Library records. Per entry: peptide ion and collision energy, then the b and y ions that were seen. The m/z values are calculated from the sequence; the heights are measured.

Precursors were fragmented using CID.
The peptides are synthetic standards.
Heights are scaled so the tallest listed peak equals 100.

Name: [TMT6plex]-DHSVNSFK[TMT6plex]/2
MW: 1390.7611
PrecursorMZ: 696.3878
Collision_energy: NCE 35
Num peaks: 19
345.197 92 b1
376.276 42 y1
391.703 1 b5(2+)
412.247 1 y5(2+)
455.763 3 y6(2+)
482.256 36 b2
508.754 2 b7(2+)
523.344 29 y2
524.293 28 y7(2+)
569.288 32 b3
610.376 49 y3
668.357 35 b4
724.419 80 y4
782.399 23 b5
823.488 43 y5
869.431 10 b6
910.520 59 y6
1016.500 14 b7
1047.578 100 y7

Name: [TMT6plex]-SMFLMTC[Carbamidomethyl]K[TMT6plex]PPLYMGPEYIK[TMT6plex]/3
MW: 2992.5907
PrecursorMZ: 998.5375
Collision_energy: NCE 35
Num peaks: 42
317.202 4 b1
376.276 24 y1
448.243 9 b2
489.360 9 y2
533.794 2 y7(2+)
595.311 18 b3
615.326 2 y8(2+)
652.423 19 y3
671.868 2 y9(2+)
708.395 24 b4
720.394 5 y10(2+)
729.390 100 b8(2+)
768.920 40 y11(2+)
777.916 17 b9(2+)
781.466 3 y4
826.442 4 b10(2+)
839.436 22 b5
878.518 31 y5
882.984 33 b11(2+)
935.540 59 y6
940.483 14 b6
947.549 22 y12(2+)
964.516 69 b12(2+)
1027.565 14 y13(2+)
1030.036 34 b13(2+)
1058.547 28 b14(2+)
1066.580 28 y7
1078.088 12 y14(2+)
1100.514 6 b7
1107.073 2 b15(2+)
1143.609 23 y15(2+)
1171.595 19 b16(2+)
1200.151 10 y16(2+)
1229.644 28 y8
1253.126 20 b17(2+)
1273.685 17 y17(2+)
1309.668 24 b18(2+)
1339.205 4 y18(2+)
1342.728 3 y9
1439.781 10 y10
1457.772 18 b8
1536.833 41 y11

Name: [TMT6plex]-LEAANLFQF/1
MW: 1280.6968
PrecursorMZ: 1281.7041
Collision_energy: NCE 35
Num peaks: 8
472.297 14 b2
543.334 14 b3
614.371 19 b4
728.414 52 b5
841.498 76 b6
939.457 3 y8
988.567 76 b7
1116.625 100 b8

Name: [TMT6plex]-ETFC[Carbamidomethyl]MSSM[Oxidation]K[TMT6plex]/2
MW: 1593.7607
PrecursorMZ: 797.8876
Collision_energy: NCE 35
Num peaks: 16
359.213 11 b1
376.276 11 y1
460.260 10 b2
523.311 3 y2
607.329 9 b3
610.343 2 y3
697.375 7 y4
767.360 100 b4
828.416 4 y5
898.400 10 b5
985.432 7 b6
988.446 6 y6
1072.464 8 b7
1135.515 7 y7
1219.500 4 b8
1236.562 8 y8

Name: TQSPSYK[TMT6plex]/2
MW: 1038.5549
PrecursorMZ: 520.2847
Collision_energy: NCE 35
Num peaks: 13
230.114 100 b2
317.146 37 b3
362.216 20 y4(2+)
376.276 23 y1
405.732 87 y5(2+)
414.198 2 b4
469.761 2 y6(2+)
501.230 6 b5
539.339 7 y2
626.371 5 y3
664.294 5 b6
723.424 58 y4
810.456 36 y5

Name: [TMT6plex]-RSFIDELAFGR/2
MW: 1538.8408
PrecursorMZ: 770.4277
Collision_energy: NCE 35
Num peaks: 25
379.209 2 y3
386.271 5 b1
404.203 2 y7(2+)
424.745 8 b5(2+)
450.246 2 y4
473.303 2 b2
489.266 6 b6(2+)
545.808 6 b7(2+)
563.330 20 y5
581.327 12 b8(2+)
620.372 2 b3
654.861 6 b9(2+)
683.372 11 b10(2+)
692.373 100 y6
733.456 8 b4
807.400 4 y7
848.483 84 b5
920.484 2 y8
977.525 9 b6
1067.552 5 y9
1090.609 3 b7
1154.584 15 y10
1161.646 6 b8
1308.715 2 b9
1365.736 7 b10

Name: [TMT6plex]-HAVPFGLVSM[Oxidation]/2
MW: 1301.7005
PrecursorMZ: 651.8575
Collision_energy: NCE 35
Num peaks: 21
253.085 31 y2
352.154 11 y3
367.229 3 b1
391.232 1 b5(2+)
419.742 16 b6(2+)
438.266 6 b2
465.238 3 y4
476.284 30 b7(2+)
522.259 4 y5
525.819 27 b8(2+)
537.335 100 b3
569.335 63 b9(2+)
634.387 11 b4
766.380 80 y7
781.456 11 b5
838.477 6 b6
865.449 3 y8
936.486 1 y9
951.561 31 b7
1050.630 71 b8
1137.662 10 b9

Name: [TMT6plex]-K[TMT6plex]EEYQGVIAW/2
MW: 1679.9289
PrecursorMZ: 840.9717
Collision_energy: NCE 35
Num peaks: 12
568.821 4 b5(2+)
587.428 2 b1
597.332 12 b6(2+)
646.866 42 b7(2+)
703.408 100 b8(2+)
716.471 3 b2
738.927 92 b9(2+)
1008.577 2 b4
1136.635 2 b5
1193.657 1 b6
1292.725 4 b7
1405.809 1 b8

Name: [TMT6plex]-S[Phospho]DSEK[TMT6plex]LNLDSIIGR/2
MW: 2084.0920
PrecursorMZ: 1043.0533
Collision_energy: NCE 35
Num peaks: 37
345.224 3 y3
397.169 3 b1
444.251 2 y8(2+)
458.309 10 y4
500.793 2 y9(2+)
512.195 13 b2
545.341 100 y5
599.228 3 b3
656.831 6 b7(2+)
660.367 10 y6
679.422 13 y10(2+)
713.373 5 b8(2+)
728.270 6 b4
743.943 5 y11(2+)
770.887 11 b9(2+)
773.452 16 y7
787.459 85 y12(2+)
814.403 13 b10(2+)
844.973 19 y13(2+)
870.945 16 b11(2+)
887.495 24 y8
927.487 20 b12(2+)
955.997 10 b13(2+)
1000.579 93 y9
1085.528 5 b5
1198.612 5 b6
1312.655 3 b7
1357.836 15 y10
1425.739 4 b8
1486.879 6 y11
1540.766 23 b9
1573.911 26 y12
1627.798 1 b10
1688.938 8 y13
1740.882 3 b11
1853.966 1 b12
1910.988 5 b13

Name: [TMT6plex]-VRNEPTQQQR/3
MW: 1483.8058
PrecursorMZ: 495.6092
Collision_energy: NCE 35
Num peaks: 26
175.119 14 y1
216.122 3 y3(2+)
243.174 10 b2(2+)
300.195 12 b3(2+)
303.178 4 y2
329.239 5 b1
330.675 2 y5(2+)
364.716 100 b4(2+)
379.201 13 y6(2+)
413.243 5 b5(2+)
431.236 10 y3
443.723 2 y7(2+)
463.766 20 b6(2+)
485.340 4 b2
527.796 16 b7(2+)
559.295 11 y4
578.794 7 y9(2+)
591.825 27 b8(2+)
599.383 2 b3
655.854 40 b9(2+)
660.342 10 y5
728.425 2 b4
757.395 63 y6
886.438 5 y7
1000.481 3 y8
1054.584 1 b7

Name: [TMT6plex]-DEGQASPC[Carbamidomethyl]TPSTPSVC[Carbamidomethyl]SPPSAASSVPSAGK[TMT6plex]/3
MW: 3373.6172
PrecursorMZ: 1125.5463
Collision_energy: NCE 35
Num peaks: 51
345.197 2 b1
376.276 4 y1
433.297 6 y2
474.240 2 b2
504.334 3 y3
516.798 1 y9(2+)
531.261 2 b3
591.366 2 y4
644.359 1 y12(2+)
659.320 6 b4
688.419 100 y5
692.885 32 y13(2+)
730.357 14 b5
736.401 7 y14(2+)
787.488 11 y6
816.417 14 y15(2+)
817.389 67 b6
865.951 5 y16(2+)
874.520 10 y7
909.467 3 y17(2+)
914.442 3 b7
957.993 92 y18(2+)
961.552 14 y8
1008.517 16 y19(2+)
1032.589 14 y9
1052.033 5 y20(2+)
1074.472 11 b8
1100.559 61 y21(2+)
1103.626 59 y10
1151.083 10 y22(2+)
1175.520 49 b9
1190.658 2 y11
1231.099 2 y23(2+)
1272.573 3 b10
1279.625 82 y24(2+)
1287.711 4 y12
1323.141 14 y25(2+)
1358.660 4 y26(2+)
1359.605 11 b11
1384.763 12 y13
1422.689 1 y27(2+)
1451.200 1 y28(2+)
1460.652 40 b12
1471.795 7 y14
1515.721 2 y29(2+)
1631.826 2 y15
1644.737 2 b14
1743.806 6 b15
1817.927 1 y17
1903.836 3 b16
1990.868 8 b17

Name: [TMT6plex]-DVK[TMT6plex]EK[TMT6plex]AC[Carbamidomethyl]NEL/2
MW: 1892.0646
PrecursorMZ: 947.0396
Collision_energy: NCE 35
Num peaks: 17
345.197 7 b1
444.266 2 b2
644.416 21 b5(2+)
679.934 15 b6(2+)
725.410 4 y8(2+)
759.950 8 b7(2+)
774.945 100 y9(2+)
801.523 8 b3
816.971 39 b8(2+)
881.492 79 b9(2+)
930.566 15 b4
963.513 14 y6
1092.556 8 y7
1287.824 3 b5
1358.861 2 b6
1449.814 4 y8
1548.882 8 y9

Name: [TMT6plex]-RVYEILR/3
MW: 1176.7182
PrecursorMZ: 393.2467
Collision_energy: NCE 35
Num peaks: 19
175.119 45 y1
193.639 28 b1(2+)
201.147 2 y3(2+)
243.174 9 b2(2+)
288.203 31 y2
324.705 20 b3(2+)
347.200 3 y5(2+)
386.271 3 b1
389.226 6 b4(2+)
401.287 55 y3
445.768 100 b5(2+)
485.340 1 b2
502.311 67 b6(2+)
530.330 48 y4
648.403 1 b3
693.393 14 y5
777.446 5 b4
792.461 6 y6
890.530 12 b5

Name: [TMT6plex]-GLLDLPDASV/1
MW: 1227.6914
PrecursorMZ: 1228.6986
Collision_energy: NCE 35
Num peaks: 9
400.276 5 b2
488.235 1 y5
513.360 8 b3
628.387 100 b4
741.471 55 b5
838.524 2 b6
953.551 53 b7
1024.588 22 b8
1111.620 19 b9